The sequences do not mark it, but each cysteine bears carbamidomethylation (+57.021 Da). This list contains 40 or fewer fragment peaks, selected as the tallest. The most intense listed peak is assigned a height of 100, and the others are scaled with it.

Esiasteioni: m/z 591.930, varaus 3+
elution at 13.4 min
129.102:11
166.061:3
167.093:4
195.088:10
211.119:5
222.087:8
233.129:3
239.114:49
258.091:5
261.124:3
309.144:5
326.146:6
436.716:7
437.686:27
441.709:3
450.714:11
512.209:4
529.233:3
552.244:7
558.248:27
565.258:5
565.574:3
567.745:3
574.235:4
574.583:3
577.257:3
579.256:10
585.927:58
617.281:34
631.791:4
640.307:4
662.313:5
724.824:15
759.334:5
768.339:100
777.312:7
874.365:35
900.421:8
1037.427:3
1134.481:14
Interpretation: THSGEKPYPCPQCGR
Estimated probability: 0.99
Molecular formula: C73H112N24O24S2; Theoretical neutral mass: 1772.7723 Da; Explained intensity: 86%; Backbone bonds with an ion: 9 of 14; Precursor neutral mass: 1772.768 Da
Fragment ions:
a2: 211.119
int. PY-CO: 233.129
b2: 239.114
int. PC: 258.091
int. PY: 261.124
y5^2: 309.144
b3: 326.146
y7^2: 437.686
b8-H2O^2: 441.709
b8^2: 450.714
b5: 512.209
y14^3: 558.248
y9^2: 567.745
b10^2: 579.256
p-H2O^3: 585.927
y5: 617.281
y10^2: 631.791
b6: 640.307
y12^2: 724.824
y13-H2O^2: 759.334
y13^2: 768.339
y6: 777.312
y7: 874.365
b8: 900.421
y8: 1037.427
y9: 1134.481

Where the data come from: Recorded for this sample: run type: standard. Fragmentation: HCD. Origin: chemical peptide synthesis.